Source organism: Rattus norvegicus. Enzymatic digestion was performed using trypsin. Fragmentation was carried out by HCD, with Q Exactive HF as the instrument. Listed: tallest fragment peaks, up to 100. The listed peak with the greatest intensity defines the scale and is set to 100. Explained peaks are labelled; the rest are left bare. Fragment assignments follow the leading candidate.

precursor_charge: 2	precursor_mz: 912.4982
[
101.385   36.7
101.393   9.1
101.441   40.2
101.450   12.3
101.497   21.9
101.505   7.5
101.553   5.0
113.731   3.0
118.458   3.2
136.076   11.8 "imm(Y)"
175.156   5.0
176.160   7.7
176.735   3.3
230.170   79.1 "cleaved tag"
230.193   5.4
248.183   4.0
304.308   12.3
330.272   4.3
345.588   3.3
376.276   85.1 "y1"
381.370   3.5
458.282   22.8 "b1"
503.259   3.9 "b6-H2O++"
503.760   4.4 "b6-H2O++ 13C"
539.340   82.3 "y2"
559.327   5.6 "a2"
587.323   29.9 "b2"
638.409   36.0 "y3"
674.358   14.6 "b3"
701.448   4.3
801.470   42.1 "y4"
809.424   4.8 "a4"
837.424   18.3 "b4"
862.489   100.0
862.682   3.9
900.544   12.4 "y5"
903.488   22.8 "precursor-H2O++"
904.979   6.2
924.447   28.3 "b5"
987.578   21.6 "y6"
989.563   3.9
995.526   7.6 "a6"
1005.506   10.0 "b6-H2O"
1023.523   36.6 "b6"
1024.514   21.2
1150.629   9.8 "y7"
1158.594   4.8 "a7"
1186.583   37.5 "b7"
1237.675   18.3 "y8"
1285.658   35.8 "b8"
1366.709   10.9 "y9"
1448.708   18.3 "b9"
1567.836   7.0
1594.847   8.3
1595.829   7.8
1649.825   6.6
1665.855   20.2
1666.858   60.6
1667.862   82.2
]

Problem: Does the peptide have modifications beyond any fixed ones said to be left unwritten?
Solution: Yes, specifically a TMT 6/10/11-plex tag on the N-terminus, succinylation on K1 and a TMT 6/10/11-plex tag on K10.

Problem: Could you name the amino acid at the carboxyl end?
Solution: K (lysine).

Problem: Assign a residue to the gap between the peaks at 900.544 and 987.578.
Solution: The gap amounts to 87.034; the matching residue is serine (S) at residue mass 87.032.

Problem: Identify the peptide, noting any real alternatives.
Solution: {"(+229.16)-K(+100.02)ESYSVYVYK(+229.16)": "good"}

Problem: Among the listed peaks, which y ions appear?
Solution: y1, y2, y3, y4, y5, y6, y7, y8 and y9.

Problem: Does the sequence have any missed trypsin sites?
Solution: None present.

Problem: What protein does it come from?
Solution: Histone H2B type 1 (Q00715), residues 35 to 44; the same sequence is also encoded elsewhere (other genes: 13).

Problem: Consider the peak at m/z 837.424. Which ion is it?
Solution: m/z 837.424: b4, the first 4 residues (KESY), charge 1+.